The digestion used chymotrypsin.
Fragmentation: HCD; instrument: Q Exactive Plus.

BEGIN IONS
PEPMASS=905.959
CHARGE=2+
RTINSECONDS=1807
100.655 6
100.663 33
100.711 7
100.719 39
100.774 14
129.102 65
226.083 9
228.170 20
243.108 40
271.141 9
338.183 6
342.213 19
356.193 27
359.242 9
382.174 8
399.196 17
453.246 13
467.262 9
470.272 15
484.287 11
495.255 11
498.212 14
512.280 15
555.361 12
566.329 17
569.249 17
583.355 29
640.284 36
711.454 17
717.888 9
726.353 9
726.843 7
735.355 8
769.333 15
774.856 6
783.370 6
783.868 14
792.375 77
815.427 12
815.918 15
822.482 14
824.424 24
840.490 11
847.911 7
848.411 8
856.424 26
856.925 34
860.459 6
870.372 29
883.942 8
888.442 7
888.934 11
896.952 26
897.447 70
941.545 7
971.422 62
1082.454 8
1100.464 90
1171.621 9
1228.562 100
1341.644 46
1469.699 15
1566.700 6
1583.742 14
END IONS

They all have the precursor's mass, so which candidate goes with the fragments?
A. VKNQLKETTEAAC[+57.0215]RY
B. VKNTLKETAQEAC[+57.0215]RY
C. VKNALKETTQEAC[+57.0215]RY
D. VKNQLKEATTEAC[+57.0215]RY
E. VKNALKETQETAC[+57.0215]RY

A, VKNQLKETTEAAC[+57.0215]RY. For the b and y ions, the match counts are 24 for A, 11 for B, 11 for C, 19 for D and 11 for E.

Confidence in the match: confident, 99%
Ions assigned: b2 = 228.170, internal-NQ = 243.108, y2 = 338.183, b3 = 342.213, internal-NQL = 356.193, b4-NH3 = 453.246, b4 = 470.272, internal-KNQL = 484.287, y3 = 498.212, a5 = 555.361, b5-NH3 = 566.329, y4 = 569.249, b5 = 583.355, y5 = 640.284, b6 = 711.454, y12-H2O++ = 726.353, y12-NH3++ = 726.843, y12++ = 735.355, y6 = 769.333, y13-H2O++ = 783.370, y13-NH3++ = 783.868, y13++ = 792.375, b14++ = 815.427, b7-H2O = 822.482, b7 = 840.490, y14-NH3++ = 847.911, y14-NH3++ isotope = 848.411, y14++ = 856.424, y14++ isotope = 856.925, y7 = 870.372, parent-H2O++ = 896.952, parent-NH3++ = 897.447, b8 = 941.545, y8 = 971.422, y9-H2O = 1082.454, y9 = 1100.464, b10 = 1171.621, y10 = 1228.562, y11 = 1341.644, y12 = 1469.699, y13 = 1583.742